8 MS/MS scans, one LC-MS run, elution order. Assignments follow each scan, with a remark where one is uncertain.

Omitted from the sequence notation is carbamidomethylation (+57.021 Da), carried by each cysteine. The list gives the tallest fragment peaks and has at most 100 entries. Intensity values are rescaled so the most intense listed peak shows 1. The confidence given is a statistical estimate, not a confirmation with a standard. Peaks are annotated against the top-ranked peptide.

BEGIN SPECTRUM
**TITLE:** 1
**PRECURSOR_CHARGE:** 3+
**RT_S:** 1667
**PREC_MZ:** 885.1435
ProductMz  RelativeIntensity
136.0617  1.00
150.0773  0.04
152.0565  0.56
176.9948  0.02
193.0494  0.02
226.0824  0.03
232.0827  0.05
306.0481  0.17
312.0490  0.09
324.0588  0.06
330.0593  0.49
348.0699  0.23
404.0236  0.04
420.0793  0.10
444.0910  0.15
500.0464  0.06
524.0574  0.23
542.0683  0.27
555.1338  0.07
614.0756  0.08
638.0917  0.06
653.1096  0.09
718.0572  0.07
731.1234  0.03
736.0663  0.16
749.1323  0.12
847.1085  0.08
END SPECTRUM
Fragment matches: nothing assigned
Best candidate: none found

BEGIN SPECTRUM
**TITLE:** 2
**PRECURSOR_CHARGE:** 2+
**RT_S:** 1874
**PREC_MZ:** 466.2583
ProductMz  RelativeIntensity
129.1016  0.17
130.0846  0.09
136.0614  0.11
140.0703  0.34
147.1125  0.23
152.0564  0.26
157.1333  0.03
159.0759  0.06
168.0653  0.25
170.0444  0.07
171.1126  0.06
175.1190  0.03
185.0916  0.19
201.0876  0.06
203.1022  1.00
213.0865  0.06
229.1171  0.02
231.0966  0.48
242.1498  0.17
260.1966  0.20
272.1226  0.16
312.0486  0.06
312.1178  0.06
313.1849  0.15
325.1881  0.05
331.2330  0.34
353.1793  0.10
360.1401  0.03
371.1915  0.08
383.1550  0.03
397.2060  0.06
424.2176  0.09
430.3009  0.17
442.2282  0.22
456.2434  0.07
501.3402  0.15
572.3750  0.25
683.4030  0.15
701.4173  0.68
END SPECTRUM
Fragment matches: nothing assigned
Best candidate: not identified

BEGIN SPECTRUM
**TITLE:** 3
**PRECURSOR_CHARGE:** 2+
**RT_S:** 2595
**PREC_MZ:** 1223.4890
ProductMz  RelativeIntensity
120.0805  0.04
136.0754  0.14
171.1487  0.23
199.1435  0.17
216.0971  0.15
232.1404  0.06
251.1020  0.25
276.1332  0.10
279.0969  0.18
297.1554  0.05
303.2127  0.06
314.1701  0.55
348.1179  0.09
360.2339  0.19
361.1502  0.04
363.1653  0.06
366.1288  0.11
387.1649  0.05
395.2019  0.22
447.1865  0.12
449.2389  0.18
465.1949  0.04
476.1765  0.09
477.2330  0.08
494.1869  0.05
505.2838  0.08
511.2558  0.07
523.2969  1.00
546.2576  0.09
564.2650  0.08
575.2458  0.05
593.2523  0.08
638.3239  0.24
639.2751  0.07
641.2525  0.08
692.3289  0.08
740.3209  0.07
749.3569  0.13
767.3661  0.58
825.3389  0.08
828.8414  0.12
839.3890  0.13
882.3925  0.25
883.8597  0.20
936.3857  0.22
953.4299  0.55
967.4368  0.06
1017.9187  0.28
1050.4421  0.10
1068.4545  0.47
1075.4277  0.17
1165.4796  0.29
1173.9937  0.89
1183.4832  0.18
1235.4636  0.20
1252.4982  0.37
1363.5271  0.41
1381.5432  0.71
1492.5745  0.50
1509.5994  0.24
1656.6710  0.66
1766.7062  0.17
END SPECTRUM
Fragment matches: nothing assigned
Best candidate: no peptide assigned

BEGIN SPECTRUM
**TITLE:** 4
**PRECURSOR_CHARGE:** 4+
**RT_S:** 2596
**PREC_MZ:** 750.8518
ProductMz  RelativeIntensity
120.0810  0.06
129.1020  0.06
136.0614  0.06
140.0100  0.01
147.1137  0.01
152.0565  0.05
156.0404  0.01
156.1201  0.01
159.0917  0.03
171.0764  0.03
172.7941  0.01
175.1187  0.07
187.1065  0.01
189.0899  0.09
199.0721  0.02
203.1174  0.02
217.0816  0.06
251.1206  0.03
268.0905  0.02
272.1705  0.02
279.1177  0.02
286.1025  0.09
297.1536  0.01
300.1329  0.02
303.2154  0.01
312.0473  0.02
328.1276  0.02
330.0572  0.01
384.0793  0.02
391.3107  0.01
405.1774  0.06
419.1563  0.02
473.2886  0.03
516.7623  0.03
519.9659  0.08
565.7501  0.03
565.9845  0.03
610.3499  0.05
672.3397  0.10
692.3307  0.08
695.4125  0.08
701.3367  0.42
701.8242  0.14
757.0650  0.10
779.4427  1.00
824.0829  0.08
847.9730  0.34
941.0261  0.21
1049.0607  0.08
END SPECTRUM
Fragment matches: nothing assigned
Best candidate: not identified

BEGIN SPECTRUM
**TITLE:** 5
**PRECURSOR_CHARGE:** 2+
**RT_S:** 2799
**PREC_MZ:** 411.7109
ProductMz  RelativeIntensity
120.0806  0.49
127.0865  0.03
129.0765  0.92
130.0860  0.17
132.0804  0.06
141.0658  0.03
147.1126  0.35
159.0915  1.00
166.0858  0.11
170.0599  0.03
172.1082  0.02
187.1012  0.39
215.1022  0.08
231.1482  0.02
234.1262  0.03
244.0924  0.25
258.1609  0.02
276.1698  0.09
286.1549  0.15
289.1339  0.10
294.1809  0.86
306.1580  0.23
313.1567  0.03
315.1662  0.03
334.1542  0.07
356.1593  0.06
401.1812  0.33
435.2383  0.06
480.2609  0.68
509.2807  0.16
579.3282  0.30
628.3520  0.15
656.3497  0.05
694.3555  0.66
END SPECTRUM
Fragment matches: 120.0806 is imm(F); 130.0860 is y1-NH3; 147.1126 is y1; 159.0915 is imm(W); 215.1022 is internal DV; 244.0924 is b3; 258.1609 is internal VW-CO; 276.1698 is y2-H2O; 286.1549 is internal VW; 294.1809 is y2; 306.1580 is internal WF-CO; 334.1542 is internal WF; 401.1812 is internal DVW; 480.2609 is y3; 579.3282 is y4; 694.3555 is y5
Best candidate: GADVWFK
Chance of being right: 0.90
Modified residues: none | Intensity explained: 72% | Organism: Homo sapiens | Order not shown by the fragments: G1-A2

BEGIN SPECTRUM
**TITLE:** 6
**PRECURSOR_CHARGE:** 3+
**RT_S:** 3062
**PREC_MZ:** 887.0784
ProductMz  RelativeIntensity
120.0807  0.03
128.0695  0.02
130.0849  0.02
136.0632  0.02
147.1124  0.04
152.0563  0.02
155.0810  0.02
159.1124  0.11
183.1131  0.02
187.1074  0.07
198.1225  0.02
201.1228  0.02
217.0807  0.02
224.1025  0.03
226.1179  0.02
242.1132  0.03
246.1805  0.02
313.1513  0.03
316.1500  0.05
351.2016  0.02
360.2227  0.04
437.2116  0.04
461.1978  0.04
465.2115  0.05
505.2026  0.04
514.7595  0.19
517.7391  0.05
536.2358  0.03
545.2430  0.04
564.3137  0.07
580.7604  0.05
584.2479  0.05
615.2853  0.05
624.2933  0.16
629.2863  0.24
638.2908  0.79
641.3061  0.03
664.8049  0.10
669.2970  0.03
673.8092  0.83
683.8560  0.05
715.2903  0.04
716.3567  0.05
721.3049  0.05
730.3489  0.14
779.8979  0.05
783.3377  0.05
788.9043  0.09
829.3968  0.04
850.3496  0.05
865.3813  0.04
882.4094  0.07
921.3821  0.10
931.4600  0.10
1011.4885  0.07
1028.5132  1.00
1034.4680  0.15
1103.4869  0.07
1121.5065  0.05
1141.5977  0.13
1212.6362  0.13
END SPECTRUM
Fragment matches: nothing assigned
Best candidate: unassigned

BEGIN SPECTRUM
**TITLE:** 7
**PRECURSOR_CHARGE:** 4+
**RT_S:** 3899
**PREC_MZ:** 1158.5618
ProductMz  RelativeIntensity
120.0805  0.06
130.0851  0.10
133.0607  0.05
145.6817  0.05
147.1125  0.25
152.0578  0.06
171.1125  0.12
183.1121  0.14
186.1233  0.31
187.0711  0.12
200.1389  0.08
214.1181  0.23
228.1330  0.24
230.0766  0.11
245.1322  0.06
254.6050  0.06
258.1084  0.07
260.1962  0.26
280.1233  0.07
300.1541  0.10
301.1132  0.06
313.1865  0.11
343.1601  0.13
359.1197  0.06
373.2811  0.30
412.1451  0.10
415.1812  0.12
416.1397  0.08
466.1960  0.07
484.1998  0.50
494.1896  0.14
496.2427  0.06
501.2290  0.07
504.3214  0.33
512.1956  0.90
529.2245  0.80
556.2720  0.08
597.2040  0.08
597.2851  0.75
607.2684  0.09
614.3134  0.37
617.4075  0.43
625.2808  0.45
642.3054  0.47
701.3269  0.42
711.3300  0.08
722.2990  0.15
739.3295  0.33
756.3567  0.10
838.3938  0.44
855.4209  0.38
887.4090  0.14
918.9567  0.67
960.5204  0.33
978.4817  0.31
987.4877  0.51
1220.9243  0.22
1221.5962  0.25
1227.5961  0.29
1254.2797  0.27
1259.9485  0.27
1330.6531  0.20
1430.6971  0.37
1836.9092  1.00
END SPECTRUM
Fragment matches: nothing assigned
Best candidate: no confident match

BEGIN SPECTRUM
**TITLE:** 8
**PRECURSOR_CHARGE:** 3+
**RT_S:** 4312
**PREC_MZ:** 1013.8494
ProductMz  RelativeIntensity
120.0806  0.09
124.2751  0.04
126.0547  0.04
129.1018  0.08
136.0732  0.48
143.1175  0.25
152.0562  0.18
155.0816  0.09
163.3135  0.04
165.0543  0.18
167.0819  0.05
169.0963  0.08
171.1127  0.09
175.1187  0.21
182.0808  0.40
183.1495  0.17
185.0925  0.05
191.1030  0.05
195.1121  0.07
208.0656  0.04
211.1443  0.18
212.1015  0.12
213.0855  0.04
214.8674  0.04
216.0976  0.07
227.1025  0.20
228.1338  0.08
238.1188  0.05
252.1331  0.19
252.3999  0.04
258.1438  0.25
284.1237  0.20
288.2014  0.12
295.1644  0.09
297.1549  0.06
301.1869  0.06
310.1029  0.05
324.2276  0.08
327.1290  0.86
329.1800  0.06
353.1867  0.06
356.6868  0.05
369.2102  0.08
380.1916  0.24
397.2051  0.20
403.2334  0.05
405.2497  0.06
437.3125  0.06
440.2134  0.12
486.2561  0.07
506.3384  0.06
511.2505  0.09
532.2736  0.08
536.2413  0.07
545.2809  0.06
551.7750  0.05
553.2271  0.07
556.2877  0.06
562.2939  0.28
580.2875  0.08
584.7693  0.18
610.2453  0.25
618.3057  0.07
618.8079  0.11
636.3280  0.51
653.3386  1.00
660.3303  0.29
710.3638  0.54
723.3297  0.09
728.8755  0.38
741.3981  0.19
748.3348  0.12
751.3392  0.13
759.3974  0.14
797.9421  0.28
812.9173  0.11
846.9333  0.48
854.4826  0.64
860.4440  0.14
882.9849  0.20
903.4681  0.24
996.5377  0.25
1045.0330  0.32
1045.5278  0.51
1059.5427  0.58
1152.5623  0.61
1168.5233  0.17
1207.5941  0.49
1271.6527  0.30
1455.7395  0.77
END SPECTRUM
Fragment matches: nothing assigned
Best candidate: not identified

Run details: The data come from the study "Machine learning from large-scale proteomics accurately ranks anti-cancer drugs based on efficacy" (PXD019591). The origin of the sample is Homo sapiens. Sample details: material: cancer cell line. The proteins had been digested by trypsin. Tandem mass spectra were obtained on Q Exactive Plus.